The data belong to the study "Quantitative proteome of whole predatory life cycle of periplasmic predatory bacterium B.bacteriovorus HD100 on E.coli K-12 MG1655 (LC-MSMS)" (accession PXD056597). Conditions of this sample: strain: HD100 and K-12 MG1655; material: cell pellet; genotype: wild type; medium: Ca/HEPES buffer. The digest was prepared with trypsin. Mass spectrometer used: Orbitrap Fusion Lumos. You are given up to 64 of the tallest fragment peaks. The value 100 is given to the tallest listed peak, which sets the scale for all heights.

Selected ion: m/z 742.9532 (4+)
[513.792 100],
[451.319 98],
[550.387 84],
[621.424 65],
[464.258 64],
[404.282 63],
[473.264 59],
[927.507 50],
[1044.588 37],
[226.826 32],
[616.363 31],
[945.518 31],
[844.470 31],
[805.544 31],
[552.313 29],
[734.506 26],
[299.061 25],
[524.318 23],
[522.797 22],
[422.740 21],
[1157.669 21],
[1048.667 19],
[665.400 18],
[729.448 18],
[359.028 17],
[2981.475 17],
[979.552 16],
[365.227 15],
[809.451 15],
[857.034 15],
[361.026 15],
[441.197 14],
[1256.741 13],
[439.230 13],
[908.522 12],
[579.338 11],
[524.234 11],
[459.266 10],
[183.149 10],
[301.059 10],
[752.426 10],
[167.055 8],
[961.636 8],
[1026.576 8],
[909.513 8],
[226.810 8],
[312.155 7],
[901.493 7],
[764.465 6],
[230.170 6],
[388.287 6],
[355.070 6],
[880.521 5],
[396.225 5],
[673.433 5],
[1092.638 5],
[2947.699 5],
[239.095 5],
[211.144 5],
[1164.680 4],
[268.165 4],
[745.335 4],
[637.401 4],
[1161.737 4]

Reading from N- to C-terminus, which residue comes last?
It is lysine (K).

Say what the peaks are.
451.32: y1, 550.39: y2, 621.42: y3, 734.51: y4, 805.54: y5, 961.64: y7, 1048.67: y8, 1161.74: y9, 857.03: y16²⁺, 404.28: b1, 616.36: b3, 729.45: b4, 844.47: b5, 945.52: b6, 1044.59: b7, 1157.67: b8, 1256.74: b9, 927.51: b6-H2O, 1026.58: b7-H2O, 183.15: internal-PI-CO, 211.14: internal-PI, 268.17: internal-PIG, 439.23: internal-PIGGGG, 441.20: internal-PDLD

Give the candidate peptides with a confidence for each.
(+304.21)-VPDLDTVIVPIGGGGLISGVALAVK(+304.21)
Assignment confidence: 0.99
Not ruled out: nothing close

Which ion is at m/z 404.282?
m/z 404.282 represents b1, namely the first residue (V), charge 1+.

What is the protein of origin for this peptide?
Threonine ammonia-lyase (ilvA, Q6MP14), residues 167 to 191.

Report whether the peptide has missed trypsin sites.
No, none.

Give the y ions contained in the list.
y1, y2, y3, y4, y5, y7, y8, y9 and y16.